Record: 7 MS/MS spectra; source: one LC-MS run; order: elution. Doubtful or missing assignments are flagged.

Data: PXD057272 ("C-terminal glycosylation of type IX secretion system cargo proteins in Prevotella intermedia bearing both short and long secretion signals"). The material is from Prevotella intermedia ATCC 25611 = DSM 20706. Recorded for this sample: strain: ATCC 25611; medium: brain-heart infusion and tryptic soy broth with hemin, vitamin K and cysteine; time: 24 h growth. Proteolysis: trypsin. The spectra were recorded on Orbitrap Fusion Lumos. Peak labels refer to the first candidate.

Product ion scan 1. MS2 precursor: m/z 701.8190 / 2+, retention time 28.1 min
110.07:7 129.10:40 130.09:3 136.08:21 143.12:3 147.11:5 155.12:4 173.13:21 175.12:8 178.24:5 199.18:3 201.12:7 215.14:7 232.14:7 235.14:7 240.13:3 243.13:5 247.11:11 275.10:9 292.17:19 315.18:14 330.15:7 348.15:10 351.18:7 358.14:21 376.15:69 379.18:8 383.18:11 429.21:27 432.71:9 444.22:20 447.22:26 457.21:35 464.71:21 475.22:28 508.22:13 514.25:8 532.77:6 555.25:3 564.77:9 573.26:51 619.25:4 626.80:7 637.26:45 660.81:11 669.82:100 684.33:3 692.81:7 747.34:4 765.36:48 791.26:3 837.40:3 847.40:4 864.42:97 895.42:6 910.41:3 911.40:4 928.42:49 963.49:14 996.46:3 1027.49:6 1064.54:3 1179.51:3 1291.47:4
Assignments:
- y1, 175.12
- y2, 232.14
- y3, 379.18
- y4, 508.22
- y5, 637.26
- y6, 765.36
- y6^2, 383.18
- y7, 928.42
- y7^2, 464.71
- y8, 1027.49
- y8^2, 514.25
- y9^2, 564.77
- b2, 275.10
- b3, 376.15
- b4, 475.22
- b7, 895.42
- y3-CH4SO, 315.18
- y4-CH4SO, 444.22
- y5-CH4SO, 573.26
- y5-H2O, 619.25
- y6-H2O, 747.34
- y6-CH4SO^2, 351.18
- y7-CH4SO, 864.42
- y7-H2O, 910.41
- y7-NH3, 911.40
- y7-CH4SO^2, 432.71
- y8-CH4SO, 963.49
- y9-CH4SO, 1064.54
- y9-CH4SO^2, 532.77
- b3-H2O, 358.14
- b4-H2O, 457.21
- a2, 247.11
- a3, 348.15
- a4, 447.22
- precursor-CH4SO^2, 669.82
- precursor-H2O^2, 692.81
- int TV-CO, 173.13
- int TV, 201.12
- int YK, 292.17
- immonium Y, 136.08
First choice: (-18.01)-EYTVYKEEM(+15.99)GR 75%

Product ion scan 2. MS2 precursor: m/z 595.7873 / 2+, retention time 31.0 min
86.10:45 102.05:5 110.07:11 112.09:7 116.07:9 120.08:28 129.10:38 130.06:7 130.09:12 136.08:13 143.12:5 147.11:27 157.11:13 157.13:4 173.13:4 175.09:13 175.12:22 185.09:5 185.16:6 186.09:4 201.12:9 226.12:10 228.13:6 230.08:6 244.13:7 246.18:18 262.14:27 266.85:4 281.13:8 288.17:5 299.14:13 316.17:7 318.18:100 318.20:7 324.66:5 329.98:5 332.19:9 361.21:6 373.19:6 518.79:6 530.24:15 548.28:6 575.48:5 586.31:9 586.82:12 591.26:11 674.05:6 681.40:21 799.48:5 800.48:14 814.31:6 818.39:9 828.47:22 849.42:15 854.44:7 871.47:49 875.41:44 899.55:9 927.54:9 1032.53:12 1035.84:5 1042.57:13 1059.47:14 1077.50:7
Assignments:
- y1, 147.11
- y2, 246.18
- y3, 361.21
- y5, 591.26
- y7, 818.39
- y8, 875.41
- b2, 316.17
- b3, 373.19
- y1-H2O, 129.10
- y1-NH3, 130.09
- y9-H2O, 1059.47
- y9-H2O^2, 530.24
- a2, 288.17
- immonium L/I, 86.10
First choice: IW(+15.99)GNIDDDVK 75%

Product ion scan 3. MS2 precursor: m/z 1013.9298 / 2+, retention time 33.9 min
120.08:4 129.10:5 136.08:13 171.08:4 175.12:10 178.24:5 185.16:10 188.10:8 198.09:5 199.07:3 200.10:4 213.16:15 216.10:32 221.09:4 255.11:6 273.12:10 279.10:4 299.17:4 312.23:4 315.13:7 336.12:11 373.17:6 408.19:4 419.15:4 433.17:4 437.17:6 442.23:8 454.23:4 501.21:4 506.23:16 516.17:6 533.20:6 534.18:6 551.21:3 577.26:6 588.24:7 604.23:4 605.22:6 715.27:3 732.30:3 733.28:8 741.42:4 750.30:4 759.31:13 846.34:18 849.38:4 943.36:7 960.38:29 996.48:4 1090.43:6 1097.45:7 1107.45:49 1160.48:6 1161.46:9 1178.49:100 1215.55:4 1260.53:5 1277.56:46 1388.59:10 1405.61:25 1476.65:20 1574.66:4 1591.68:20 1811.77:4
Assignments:
- y1, 175.12
- y3, 501.21
- y4, 588.24
- y6, 759.31
- y7, 846.34
- y8, 960.38
- y9, 1107.45
- y10, 1178.49
- y11, 1277.56
- y12, 1405.61
- y13, 1476.65
- y14, 1591.68
- y16, 1811.77
- b2, 216.10
- b3, 273.12
- b5, 551.21
- b7, 750.30
- b8, 849.38
- y8-NH3, 943.36
- y9-NH3, 1090.43
- y10-H2O, 1160.48
- y10-NH3, 1161.46
- y11-NH3, 1260.53
- y12-NH3, 1388.59
- y14-NH3, 1574.66
- b2-H2O, 198.09
- b2-NH3, 199.07
- b3-H2O, 255.11
- b4-NH3, 419.15
- b5-H2O, 533.20
- b5-NH3, 534.18
- b6-H2O, 604.23
- b6-NH3, 605.22
- b7-H2O, 732.30
- b7-NH3, 733.28
- a2, 188.10
- int AQ, 200.10
- int GY, 221.09
- int YD, 279.10
- int AQV, 299.17
- int DAQ, 315.13
- int GYD, 336.12
- int TGYD, 437.17
- immonium F, 120.08
- immonium Y, 136.08
First choice: NTGYDAQVAFNSGNSM(+31.99)YR 90%
Error: -1.8 ppm
Residues whose order the peaks leave open: N1-T2, G13-N14, M16-Y17

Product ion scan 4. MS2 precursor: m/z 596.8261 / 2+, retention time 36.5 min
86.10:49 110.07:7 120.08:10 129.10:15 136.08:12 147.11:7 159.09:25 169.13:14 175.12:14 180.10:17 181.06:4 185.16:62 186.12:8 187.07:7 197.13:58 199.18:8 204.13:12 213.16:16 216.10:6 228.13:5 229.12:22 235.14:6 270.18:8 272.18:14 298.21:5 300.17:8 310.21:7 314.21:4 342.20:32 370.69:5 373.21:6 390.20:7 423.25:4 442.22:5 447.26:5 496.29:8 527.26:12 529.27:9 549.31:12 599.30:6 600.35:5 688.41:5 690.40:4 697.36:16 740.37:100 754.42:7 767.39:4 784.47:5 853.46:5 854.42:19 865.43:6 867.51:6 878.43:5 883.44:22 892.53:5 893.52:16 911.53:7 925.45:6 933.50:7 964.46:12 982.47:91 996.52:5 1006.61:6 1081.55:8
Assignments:
- y1, 147.11
- y2, 204.13
- y4, 390.20
- y5, 527.26
- y7, 697.36
- y8, 883.44
- y8^2, 442.22
- y9, 996.52
- b2, 197.13
- b3, 310.21
- b4, 496.29
- y1-H2O, 129.10
- y2-H2O, 186.12
- y8-H2O, 865.43
- a2, 169.13
- immonium L/I, 86.10
- immonium H, 110.07
- immonium W, 159.09
First choice: (+26.02)-LGIWVAHGEGK 80%

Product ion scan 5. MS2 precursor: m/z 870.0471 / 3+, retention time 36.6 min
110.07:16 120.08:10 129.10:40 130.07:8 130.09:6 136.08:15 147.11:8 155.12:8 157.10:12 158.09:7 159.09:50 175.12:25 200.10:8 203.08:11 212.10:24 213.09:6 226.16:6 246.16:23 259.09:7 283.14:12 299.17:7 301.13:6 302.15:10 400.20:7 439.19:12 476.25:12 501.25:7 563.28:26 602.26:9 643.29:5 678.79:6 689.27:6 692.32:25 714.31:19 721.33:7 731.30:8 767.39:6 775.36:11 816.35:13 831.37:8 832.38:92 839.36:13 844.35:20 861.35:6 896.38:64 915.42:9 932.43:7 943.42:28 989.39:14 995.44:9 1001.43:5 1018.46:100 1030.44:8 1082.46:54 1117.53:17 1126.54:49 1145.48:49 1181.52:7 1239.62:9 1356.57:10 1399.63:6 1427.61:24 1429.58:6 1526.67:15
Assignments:
- y1, 175.12
- y2, 246.16
- y4, 476.25
- y5, 563.28
- y6, 692.32
- y7, 839.36
- y8, 896.38
- y9, 1082.46
- y10, 1181.52
- b2, 157.10
- b7, 844.35
- b8, 943.42
- b9, 1030.44
- b10, 1145.48
- b12, 1356.57
- b12^2, 678.79
- b13, 1427.61
- b13^2, 714.31
- b14, 1526.67
- y1-NH3, 158.09
- y7-CH4SO, 775.36
- y8-CH4SO, 832.38
- y9-CH4SO, 1018.46
- y10-CH4SO, 1117.53
- b6-H2O, 689.27
- a2, 129.10
- a7, 816.35
- a8, 915.42
- int PN, 212.10
- int DP, 213.09
- int EE, 259.09
- int PNA, 283.14
- int YH, 301.13
- int YHV, 400.20
- int HVSD, 439.19
- immonium H, 110.07
- immonium Y, 136.08
- immonium W, 159.09
First choice: GVEEEYHVSDPNAVWGM(+15.99)ESTEAR 99%
Error: +0.4 ppm
Residues whose order the peaks leave open: G1-V2, E3-H7, P11-N12, T20-E21

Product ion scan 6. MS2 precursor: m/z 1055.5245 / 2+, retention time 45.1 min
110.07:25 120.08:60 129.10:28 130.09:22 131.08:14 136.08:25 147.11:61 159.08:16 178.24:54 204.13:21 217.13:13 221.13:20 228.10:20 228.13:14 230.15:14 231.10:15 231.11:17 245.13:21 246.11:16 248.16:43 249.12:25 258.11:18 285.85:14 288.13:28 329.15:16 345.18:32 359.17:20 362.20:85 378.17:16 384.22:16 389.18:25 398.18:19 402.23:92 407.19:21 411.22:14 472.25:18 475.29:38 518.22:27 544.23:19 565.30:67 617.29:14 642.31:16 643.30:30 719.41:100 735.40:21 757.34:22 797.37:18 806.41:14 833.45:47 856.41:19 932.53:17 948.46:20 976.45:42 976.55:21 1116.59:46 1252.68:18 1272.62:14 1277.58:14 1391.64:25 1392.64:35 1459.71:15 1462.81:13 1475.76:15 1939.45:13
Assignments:
- y1, 147.11
- y2, 248.16
- y3, 362.20
- y4, 475.29
- y6, 719.41
- y7, 833.45
- y8, 932.53
- y12, 1475.76
- b2, 159.08
- b4, 407.19
- b9, 976.45
- b12, 1391.64
- y1-H2O, 129.10
- y1-NH3, 130.09
- y2-H2O, 230.15
- y3-NH3, 345.18
- y9-H2O, 1116.59
- b3-H2O, 288.13
- b4-H2O, 389.18
- b5-H2O, 518.22
- b6-H2O, 617.29
- a2, 131.08
- a9, 948.46
- int PF-CO, 217.13
- int TF-CO, 221.13
- int IN, 228.13
- int TE, 231.10
- int TF-H2O, 231.11
- int PF, 245.13
- int TF, 249.12
- int NPF, 359.17
- int FTE, 378.17
- int NPFI, 472.25
- int GFHW(+15.99), 544.23
- immonium H, 110.07
- immonium F, 120.08
- b12+i, 1392.64
First choice: GTFTEVGFHW(+15.99)VNPFINTK 75%

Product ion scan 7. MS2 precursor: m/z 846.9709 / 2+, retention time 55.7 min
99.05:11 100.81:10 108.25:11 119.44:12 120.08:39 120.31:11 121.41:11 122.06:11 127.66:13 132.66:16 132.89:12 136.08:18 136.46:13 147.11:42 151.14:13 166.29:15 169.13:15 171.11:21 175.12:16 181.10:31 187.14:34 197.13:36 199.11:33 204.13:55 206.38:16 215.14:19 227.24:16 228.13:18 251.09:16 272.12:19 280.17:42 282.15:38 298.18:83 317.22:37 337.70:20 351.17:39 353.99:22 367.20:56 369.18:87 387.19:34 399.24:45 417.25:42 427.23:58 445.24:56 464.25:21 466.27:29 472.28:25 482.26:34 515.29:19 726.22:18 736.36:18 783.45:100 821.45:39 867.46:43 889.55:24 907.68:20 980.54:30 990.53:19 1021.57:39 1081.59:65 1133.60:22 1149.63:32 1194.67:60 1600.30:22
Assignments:
- y1, 147.11
- y3, 317.22
- y7, 821.45
- y9, 1021.57
- y10, 1149.63
- b2, 197.13
- b3, 298.18
- b4, 445.24
- b3-H2O, 280.17
- b4-H2O, 427.23
- a2, 169.13
- a4, 417.25
- immonium F, 120.08
- immonium Y, 136.08
First choice: (+26.02)-LGTFVQTVNNYIGLK 90%
Error: +1.5 ppm
Residues whose order the peaks leave open: L1-G2, T7-V8, N9-I12, G13-L14